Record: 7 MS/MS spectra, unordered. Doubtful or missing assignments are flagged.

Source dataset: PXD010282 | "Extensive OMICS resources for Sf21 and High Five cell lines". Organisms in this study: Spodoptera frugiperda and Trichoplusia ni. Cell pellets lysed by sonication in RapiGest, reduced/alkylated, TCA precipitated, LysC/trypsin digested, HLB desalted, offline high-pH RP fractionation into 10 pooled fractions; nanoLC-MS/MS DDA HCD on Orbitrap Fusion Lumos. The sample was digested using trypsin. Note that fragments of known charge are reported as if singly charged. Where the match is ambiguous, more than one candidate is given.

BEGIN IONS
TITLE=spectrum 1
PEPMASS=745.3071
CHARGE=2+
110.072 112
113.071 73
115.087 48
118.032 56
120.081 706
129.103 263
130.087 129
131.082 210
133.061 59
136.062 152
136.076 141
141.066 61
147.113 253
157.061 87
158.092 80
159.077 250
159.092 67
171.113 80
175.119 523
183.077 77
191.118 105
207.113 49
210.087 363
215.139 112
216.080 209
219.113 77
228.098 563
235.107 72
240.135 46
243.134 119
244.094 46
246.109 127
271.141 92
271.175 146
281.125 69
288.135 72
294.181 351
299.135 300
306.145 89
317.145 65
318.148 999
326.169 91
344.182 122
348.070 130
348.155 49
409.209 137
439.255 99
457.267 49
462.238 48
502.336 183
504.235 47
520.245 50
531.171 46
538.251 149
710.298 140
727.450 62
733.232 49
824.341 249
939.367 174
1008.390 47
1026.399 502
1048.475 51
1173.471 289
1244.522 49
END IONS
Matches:
#1 ASSAFSDNGDEDFK: near certain
Matched peaks: {"120.081": "immonium F", "129.103": "y1-H2O", "130.087": "y1-NH3", "131.082": "a2", "141.066": "b2-H2O", "147.113": "y1", "159.077": "b2", "191.118": "internal AF-CO", "207.113": "internal FS-CO", "219.113": "internal AF", "228.098": "b3-H2O", "235.107": "internal FS", "246.109": "b3", "288.135": "internal SAF-H2O", "294.181": "y2", "299.135": "b4-H2O", "306.145": "internal SAF", "317.145": "b4", "409.209": "y3", "520.245": "y4-H2O", "538.251": "y4", "710.298": "y6", "824.341": "y7", "939.367": "y8", "1008.390": "y9-H2O", "1026.399": "y9", "1173.471": "y10"}

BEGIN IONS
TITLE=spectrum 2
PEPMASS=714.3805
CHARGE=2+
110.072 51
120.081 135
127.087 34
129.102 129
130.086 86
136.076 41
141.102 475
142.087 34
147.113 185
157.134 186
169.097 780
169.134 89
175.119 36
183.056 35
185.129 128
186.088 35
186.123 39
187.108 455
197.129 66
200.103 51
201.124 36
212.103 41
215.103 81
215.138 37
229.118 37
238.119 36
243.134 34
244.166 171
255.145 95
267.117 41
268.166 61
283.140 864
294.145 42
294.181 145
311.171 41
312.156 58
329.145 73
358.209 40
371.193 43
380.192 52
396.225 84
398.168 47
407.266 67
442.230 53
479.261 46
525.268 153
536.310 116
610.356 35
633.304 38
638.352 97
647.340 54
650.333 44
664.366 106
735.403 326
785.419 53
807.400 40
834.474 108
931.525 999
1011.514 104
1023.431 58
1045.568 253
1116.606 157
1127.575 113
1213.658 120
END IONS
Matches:
#1 DVPANPVAQELFK: near certain
Matched peaks: {"120.081": "immonium F", "129.102": "y1-H2O", "130.086": "y1-NH3", "141.102": "internal PA-CO", "147.113": "y1", "169.097": "internal PA", "169.134": "internal VP-CO", "186.088": "internal AN", "187.108": "a2", "197.129": "internal VP", "200.103": "internal AQ", "212.103": "internal NP", "215.103": "b2", "215.138": "internal EL-CO", "243.134": "internal EL", "268.166": "internal VPA", "283.140": "internal PAN", "294.145": "b3-H2O", "294.181": "y2", "311.171": "internal NPV", "312.156": "b3", "329.145": "internal AQE", "371.193": "internal QEL", "380.192": "internal PANP", "396.225": "internal PVAQ", "407.266": "y3", "442.230": "internal AQEL", "479.261": "internal PANPV", "525.268": "internal PVAQE", "536.310": "y4", "638.352": "internal PVAQEL", "647.340": "y5-NH3", "664.366": "y5", "735.403": "y6", "834.474": "y7", "931.525": "y8", "1045.568": "y9", "1116.606": "y10", "1213.658": "y11"}

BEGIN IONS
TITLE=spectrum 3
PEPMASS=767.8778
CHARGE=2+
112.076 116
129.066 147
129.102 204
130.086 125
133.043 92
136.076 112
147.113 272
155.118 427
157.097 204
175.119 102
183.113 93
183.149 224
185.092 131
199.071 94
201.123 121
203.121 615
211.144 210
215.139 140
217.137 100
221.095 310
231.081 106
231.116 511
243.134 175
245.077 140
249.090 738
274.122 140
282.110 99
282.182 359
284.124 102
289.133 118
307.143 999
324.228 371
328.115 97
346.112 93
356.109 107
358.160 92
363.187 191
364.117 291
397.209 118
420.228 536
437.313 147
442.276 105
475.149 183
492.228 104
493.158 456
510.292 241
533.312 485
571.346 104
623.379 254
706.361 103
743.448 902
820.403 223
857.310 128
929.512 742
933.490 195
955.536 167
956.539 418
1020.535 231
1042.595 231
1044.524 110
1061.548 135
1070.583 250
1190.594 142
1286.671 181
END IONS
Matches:
#1 M(+15.99)TDEIGEPILLC(+57.02)K: near certain
Matched peaks: {"129.102": "y1-H2O", "130.086": "y1-NH3", "133.043": "immonium C(cam)", "147.113": "y1", "183.149": "internal PI-CO", "185.092": "b2-CH4SO", "211.144": "internal PI", "215.139": "internal EI-CO", "221.095": "a2", "231.081": "b2-H2O", "243.134": "internal EI", "245.077": "internal DE", "249.090": "b2", "274.122": "internal LC(+57.02)", "284.124": "internal GEP", "289.133": "y2-H2O", "307.143": "y2", "324.228": "internal PIL", "358.160": "internal DEI", "364.117": "b3", "397.209": "internal IGEP", "420.228": "y3", "437.313": "internal PILL", "475.149": "b4-H2O", "493.158": "b4", "533.312": "y4", "743.448": "y6", "929.512": "y8", "1042.595": "y9", "1286.671": "y11"}

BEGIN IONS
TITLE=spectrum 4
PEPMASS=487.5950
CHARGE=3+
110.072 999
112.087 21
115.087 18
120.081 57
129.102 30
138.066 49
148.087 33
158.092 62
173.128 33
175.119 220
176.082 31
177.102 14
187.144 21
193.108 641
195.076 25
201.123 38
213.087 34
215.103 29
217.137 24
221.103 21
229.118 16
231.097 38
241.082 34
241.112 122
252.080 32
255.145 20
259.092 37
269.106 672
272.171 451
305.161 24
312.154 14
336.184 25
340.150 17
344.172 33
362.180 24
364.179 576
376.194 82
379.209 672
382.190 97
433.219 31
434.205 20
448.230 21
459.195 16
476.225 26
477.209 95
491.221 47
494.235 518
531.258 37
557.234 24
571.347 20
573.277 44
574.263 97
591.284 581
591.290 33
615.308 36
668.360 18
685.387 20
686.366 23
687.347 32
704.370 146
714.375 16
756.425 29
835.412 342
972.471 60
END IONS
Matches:
#1 KVETLNALTDSNR: toss-up
#2 KVETLNAITDSNR: long shot
I/L variants: identical fragment masses.
Matched peaks (top candidate): {"112.087": "immonium R-NH3", "158.092": "y1-NH3", "175.119": "y1", "344.172": "y6-H2O^2", "376.194": "y3", "491.221": "y4", "571.347": "b5", "574.263": "y5-H2O", "668.360": "b6-NH3", "685.387": "b6", "687.347": "y6-H2O", "756.425": "b7"}

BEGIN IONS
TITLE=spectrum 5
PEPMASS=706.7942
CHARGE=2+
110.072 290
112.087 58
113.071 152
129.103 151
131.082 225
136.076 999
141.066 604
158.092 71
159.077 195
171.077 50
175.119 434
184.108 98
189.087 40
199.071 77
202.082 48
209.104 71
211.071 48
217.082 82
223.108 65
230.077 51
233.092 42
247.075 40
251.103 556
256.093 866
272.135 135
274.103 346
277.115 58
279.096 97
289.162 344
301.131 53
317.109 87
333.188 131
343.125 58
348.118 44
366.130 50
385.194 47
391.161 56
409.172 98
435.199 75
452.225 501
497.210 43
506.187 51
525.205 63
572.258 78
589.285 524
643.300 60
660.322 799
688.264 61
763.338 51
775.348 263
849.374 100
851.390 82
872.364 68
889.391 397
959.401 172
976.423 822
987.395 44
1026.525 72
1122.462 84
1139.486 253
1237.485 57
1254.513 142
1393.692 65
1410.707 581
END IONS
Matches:
#1 GTDYSNDAHYNR: near certain
Matched peaks: {"110.072": "immonium H", "112.087": "immonium R-NH3", "131.082": "a2", "136.076": "immonium Y", "141.066": "b2-H2O", "158.092": "y1-NH3", "159.077": "b2", "175.119": "y1", "189.087": "internal TD-CO", "199.071": "internal TD-H2O", "202.082": "internal SN", "209.104": "internal AH", "217.082": "internal TD", "223.108": "internal YS-CO", "230.077": "internal ND", "233.092": "internal YS-H2O", "251.103": "internal YS", "256.093": "b3-H2O", "272.135": "y2-NH3", "274.103": "b3", "279.096": "internal DY", "289.162": "y2", "301.131": "internal HY", "317.109": "internal SND", "348.118": "internal DYS-H2O", "366.130": "internal DYS", "435.199": "y3-NH3", "452.225": "y3", "506.187": "b5-H2O", "572.258": "y4-NH3", "589.285": "y4", "643.300": "y5-NH3", "660.322": "y5", "775.348": "y6", "872.364": "y7-NH3", "889.391": "y7", "959.401": "y8-NH3", "976.423": "y8", "1122.462": "y9-NH3", "1139.486": "y9", "1237.485": "y10-NH3", "1254.513": "y10"}

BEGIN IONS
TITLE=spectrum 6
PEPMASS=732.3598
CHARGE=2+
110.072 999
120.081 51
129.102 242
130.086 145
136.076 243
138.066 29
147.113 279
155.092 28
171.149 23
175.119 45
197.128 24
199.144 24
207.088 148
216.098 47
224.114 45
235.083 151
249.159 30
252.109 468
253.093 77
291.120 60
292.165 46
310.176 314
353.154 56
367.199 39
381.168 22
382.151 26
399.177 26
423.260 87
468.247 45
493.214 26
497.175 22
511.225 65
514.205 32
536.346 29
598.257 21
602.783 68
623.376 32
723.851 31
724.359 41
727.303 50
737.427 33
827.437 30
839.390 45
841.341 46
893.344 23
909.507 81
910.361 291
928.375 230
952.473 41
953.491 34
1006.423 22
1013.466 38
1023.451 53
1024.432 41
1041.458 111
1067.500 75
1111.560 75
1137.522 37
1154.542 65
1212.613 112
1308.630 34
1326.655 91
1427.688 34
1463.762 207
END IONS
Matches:
#1 HNTSASENSLLYK: near certain
Matched peaks: {"110.072": "immonium H", "129.102": "y1-H2O", "130.086": "y1-NH3", "136.076": "immonium Y", "147.113": "y1", "216.098": "internal NT", "224.114": "a2", "235.083": "b2-NH3", "252.109": "b2", "291.120": "b6-NH3^2", "292.165": "y2-H2O", "310.176": "y2", "353.154": "b3", "423.260": "y3", "468.247": "y8-H2O^2", "493.214": "b5-H2O", "511.225": "b5", "536.346": "y4", "598.257": "b6", "623.376": "y5", "723.851": "prec-NH3^2", "727.303": "b7", "841.341": "b8", "910.361": "b9-H2O", "928.375": "b9", "953.491": "y8", "1013.466": "a10", "1023.451": "b10-H2O", "1024.432": "b10-NH3", "1041.458": "b10", "1111.560": "y10", "1137.522": "b11-NH3", "1154.542": "b11", "1212.613": "y11", "1308.630": "y12-H2O", "1326.655": "y12"}

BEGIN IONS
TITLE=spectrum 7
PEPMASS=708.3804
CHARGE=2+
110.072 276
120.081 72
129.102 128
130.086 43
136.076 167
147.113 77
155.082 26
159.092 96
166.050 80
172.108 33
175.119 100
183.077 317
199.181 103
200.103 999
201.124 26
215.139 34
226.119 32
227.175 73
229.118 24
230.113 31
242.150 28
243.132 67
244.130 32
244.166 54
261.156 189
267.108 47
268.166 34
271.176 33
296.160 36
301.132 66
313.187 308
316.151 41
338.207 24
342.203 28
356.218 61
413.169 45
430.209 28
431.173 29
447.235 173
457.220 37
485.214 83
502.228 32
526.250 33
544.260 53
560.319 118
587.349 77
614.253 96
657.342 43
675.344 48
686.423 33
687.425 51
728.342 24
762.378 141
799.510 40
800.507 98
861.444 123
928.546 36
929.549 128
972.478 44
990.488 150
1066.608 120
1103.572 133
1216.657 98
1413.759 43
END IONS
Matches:
#1 AQLLEVSDLWNK: near certain
Matched peaks: {"129.102": "y1-H2O", "130.086": "y1-NH3", "147.113": "y1", "159.092": "immonium W", "172.108": "a2", "183.077": "b2-NH3", "199.181": "internal LL-CO", "200.103": "b2", "201.124": "internal EV-CO", "215.139": "internal LE-CO", "227.175": "internal LL", "229.118": "internal EV", "242.150": "internal QL", "243.132": "internal LE", "244.130": "y2-NH3", "261.156": "y2", "296.160": "b3-NH3", "301.132": "internal WN", "313.187": "b3", "316.151": "internal EVS", "338.207": "internal LLE-H2O", "342.203": "internal LEV", "356.218": "internal LLE", "430.209": "y3-NH3", "447.235": "y3", "502.228": "internal SDLW", "560.319": "y4", "657.342": "y5-H2O", "675.344": "y5", "762.378": "y6", "861.444": "y7", "972.478": "y8-H2O", "990.488": "y8", "1103.572": "y9", "1216.657": "y10"}